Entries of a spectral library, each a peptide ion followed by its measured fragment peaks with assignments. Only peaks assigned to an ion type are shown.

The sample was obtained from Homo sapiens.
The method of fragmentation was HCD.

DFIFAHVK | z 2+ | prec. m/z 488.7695
110.073|10.46 <immonium H>
120.082|39.70 <immonium F>
129.103|18.06 <y1-H2O+>
130.087|3.15 <y1-NH3+>
147.114|8.75 <y1+>
209.105|2.38 <internal AH>
235.109|100.00 <a2+>
237.137|8.70 <internal HV>
246.182|3.15 <y2+>
263.104|39.06 <b2+>
308.174|6.55 <internal AHV>
356.174|25.30 <internal FAH>
357.723|6.26 <y6++>
376.188|3.62 <b3+>
383.242|14.41 <y3+>
454.278|23.33 <y4+>
455.241|9.94 <internal FAHV>
469.260|8.40 <internal IFAH>
601.349|61.47 <y5+>
714.435|44.26 <y6+>
Match probability: 99%

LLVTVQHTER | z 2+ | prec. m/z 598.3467
110.072|1.52 <immonium H>
173.129|9.89 <internal VT-CO>
175.120|11.93 <y1+>
183.113|1.87 <internal VT-H2O>
185.165|4.81 <internal LV-CO>
199.181|68.21 <a2+>
201.124|11.04 <internal VT>
213.160|2.02 <internal LV>
227.176|74.07 <b2+>
296.198|6.32 <internal LVT-H2O>
304.162|5.02 <y2+>
314.207|1.58 <internal LVT>
326.245|8.62 <b3+>
326.662|4.65 <y5-H2O++>
327.156|1.75 <y5-NH3++>
385.203|8.42 <y6++>
405.211|13.96 <y3+>
409.283|12.15 <b4-H2O+>
413.276|1.48 <internal LVTV>
426.716|1.95 <y7-H2O++>
427.291|6.90 <b4+>
435.727|23.65 <y7++>
476.255|8.35 <y8-H2O++>
485.260|38.89 <y8++>
508.352|1.70 <b5-H2O+>
524.260|1.28 <y4-H2O+>
532.794|4.42 <y9-H2O++>
541.803|17.52 <y9++>
542.267|32.08 <y4+>
589.334|4.45 <precursor-H2O++>
652.321|6.67 <y5-H2O+>
653.302|8.18 <y5-NH3+>
670.329|52.49 <y5+>
769.396|36.67 <y6+>
852.440|4.05 <y7-H2O+>
853.416|5.41 <y7-NH3+>
870.445|100.00 <y7+>
951.505|4.03 <y8-H2O+>
952.490|5.28 <y8-NH3+>
969.512|84.52 <y8+>
1082.597|5.98 <y9+>
Match probability: 99%

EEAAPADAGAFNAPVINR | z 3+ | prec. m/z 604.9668
120.081|37.67 <immonium F>
141.102|3.81 <internal AP-CO>
169.097|3.86 <internal AP>
169.133|4.22 <internal PV-CO>
175.119|7.42 <y1+>
197.128|4.17 <internal PV>
231.097|4.58 <a2+>
241.081|6.81 <b2-H2O+>
259.092|7.50 <b2+>
262.118|12.21 <internal FN>
272.136|2.97 <y2-NH3+>
284.123|30.20 <internal PAD>
289.161|7.70 <y2+>
299.686|17.24 <y5++>
312.118|32.35 <b3-H2O+>
330.129|9.31 <b3+>
333.155|4.13 <internal AFN>
355.160|16.24 <internal APAD>
383.155|10.14 <b4-H2O+>
401.165|5.12 <b4+>
402.245|12.67 <y3+>
412.182|9.35 <internal PADAG>
483.219|11.88 <internal PADAGA>
501.313|12.51 <y4+>
581.340|4.12 <y5-NH3+>
598.366|100.00 <y5+>
666.269|3.20 <b7-H2O+>
669.402|30.15 <y6+>
684.281|7.81 <b7+>
706.865|4.89 <y14++>
766.421|6.45 <y7-NH3+>
783.445|39.16 <y7+>
812.342|8.84 <b9+>
865.363|3.06 <b10-H2O+>
883.376|10.85 <b10+>
913.488|7.16 <y8-NH3+>
930.514|19.79 <y8+>
1001.549|4.33 <y9+>
1058.573|7.76 <y10+>
Match probability: 99%

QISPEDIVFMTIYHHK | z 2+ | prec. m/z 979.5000
110.072|29.00 <immonium H>
120.082|35.47 <immonium F>
129.103|8.64 <y1-H2O+>
136.077|15.77 <immonium Y>
201.124|8.41 <internal IS>
214.156|47.31 <a2+>
224.140|8.54 <b2-H2O+>
225.124|25.20 <b2-NH3+>
227.103|20.74 <internal PE>
242.151|46.78 <b2+>
266.163|19.24 <y2-H2O+>
275.125|7.72 <internal HH>
284.174|39.87 <y2+>
311.174|33.03 <b3-H2O+>
312.157|17.08 <b3-NH3+>
329.184|18.62 <b3+>
342.131|100.00 <internal PED>
421.230|37.40 <y3+>
427.221|18.63 <internal ISPE>
429.163|33.69 <internal SPED>
455.214|19.52 <internal PEDI>
554.283|19.38 <internal PEDIV>
584.294|34.42 <y4+>
653.284|27.10 <b6-NH3+>
697.380|18.40 <y5+>
765.378|9.86 <b7-H2O+>
766.367|20.75 <b7-NH3+>
798.436|34.08 <y6+>
815.413|27.22 <y13++>
858.929|28.91 <y14++>
865.447|8.26 <b8-NH3+>
929.467|33.35 <y7+>
970.503|44.75 <precursor-H2O++>
970.994|65.77 <precursor-NH3++>
1058.525|7.21 <y8-H2O+>
1076.544|75.49 <y8+>
1175.611|78.86 <y9+>
1288.694|17.16 <y10+>
1403.707|21.06 <y11+>
1629.823|39.43 <y13+>
1716.840|23.34 <y14+>
Match probability: 99%

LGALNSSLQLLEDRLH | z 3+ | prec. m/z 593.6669
110.072|23.82 <immonium H>
143.119|15.23 <a2+>
156.078|44.02 <y1+>
171.114|93.21 <b2+>
173.130|8.29 <internal SL-CO>
183.114|6.77 <internal SL-H2O>
201.125|8.13 <internal SL>
202.083|20.45 <internal NS>
214.156|5.67 <a3+>
228.135|12.59 <internal LN>
242.151|73.00 <b3+>
269.163|8.36 <y2+>
356.195|6.16 <internal GALN>
425.265|36.16 <y3+>
503.280|5.53 <y8-H2O++>
503.775|6.48 <y8-NH3++>
514.264|12.05 <internal LEDR>
540.293|54.00 <y4+>
625.332|8.98 <b7-H2O+>
626.324|6.64 <b7-NH3+>
643.348|6.08 <b7+>
651.326|9.05 <y5-H2O+>
655.860|8.73 <y11++>
669.335|81.54 <y5+>
704.367|8.23 <y12-NH3++>
712.884|12.51 <y12++>
739.400|6.21 <b8-NH3+>
782.421|100.00 <y6+>
833.458|7.47 <y15++>
867.468|6.38 <b9-NH3+>
895.504|77.29 <y7+>
1005.547|8.86 <y8-H2O+>
1006.539|24.85 <y8-NH3+>
1023.564|34.28 <y8+>
1136.647|13.87 <y9+>
1223.677|10.38 <y10+>
1310.716|8.37 <y11+>
Match probability: 99%